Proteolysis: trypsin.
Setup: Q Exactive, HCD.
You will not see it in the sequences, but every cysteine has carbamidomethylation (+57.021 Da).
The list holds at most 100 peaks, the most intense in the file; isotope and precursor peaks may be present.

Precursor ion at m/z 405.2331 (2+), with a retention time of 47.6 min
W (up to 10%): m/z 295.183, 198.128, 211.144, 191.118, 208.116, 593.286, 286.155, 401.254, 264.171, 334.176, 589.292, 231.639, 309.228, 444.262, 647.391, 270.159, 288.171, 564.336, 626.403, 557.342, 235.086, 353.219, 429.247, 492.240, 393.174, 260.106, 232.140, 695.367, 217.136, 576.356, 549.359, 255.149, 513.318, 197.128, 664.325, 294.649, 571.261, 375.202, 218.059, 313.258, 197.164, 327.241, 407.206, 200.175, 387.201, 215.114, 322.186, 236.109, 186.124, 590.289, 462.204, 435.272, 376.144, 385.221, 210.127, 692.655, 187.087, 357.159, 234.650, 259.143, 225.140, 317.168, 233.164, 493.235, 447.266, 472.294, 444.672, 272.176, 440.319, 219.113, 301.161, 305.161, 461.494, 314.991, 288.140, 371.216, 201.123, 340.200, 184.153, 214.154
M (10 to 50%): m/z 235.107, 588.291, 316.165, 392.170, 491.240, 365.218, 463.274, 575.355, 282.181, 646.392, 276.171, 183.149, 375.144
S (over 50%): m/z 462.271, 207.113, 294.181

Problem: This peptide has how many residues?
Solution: Residue count: 7.

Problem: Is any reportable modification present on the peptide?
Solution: No, none.

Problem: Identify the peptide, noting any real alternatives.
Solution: YALPAFK [0.99]

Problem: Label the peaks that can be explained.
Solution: 462.271 y4+, 207.113 a2+, 294.181 y2+, 235.107 b2+, 316.165 internal PAF, 365.218 y3+, 463.274 y4+ iso1, 575.355 y5+, 282.181 internal ALP, 646.392 y6+, 276.171 y2-H2O+, 183.149 internal LP-CO, 295.183 y2+ iso1, 211.144 internal LP, 191.118 internal AF-CO, 208.116 a2+ iso1, 231.639 y4++, 444.262 y4-H2O+, 647.391 y6+ iso1, 353.219 internal ALPA, 429.247 internal LPAF, 232.140 y4++ iso1, 576.356 y5+ iso1, 236.109 b2+ iso1, 317.168 internal PAF iso1, 219.113 internal AF, 184.153 internal LP-CO iso1

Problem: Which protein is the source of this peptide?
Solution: Kinesin-like protein (LMXM_23_0560, E9AW71), residues 253 to 259.

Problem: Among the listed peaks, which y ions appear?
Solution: y2, y3, y4, y5 and y6.

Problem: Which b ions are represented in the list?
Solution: b2.

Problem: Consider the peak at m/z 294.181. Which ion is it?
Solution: Ion: y2+. m/z: 294.181. Corresponds to the last 2 residues (FK), charge 1+.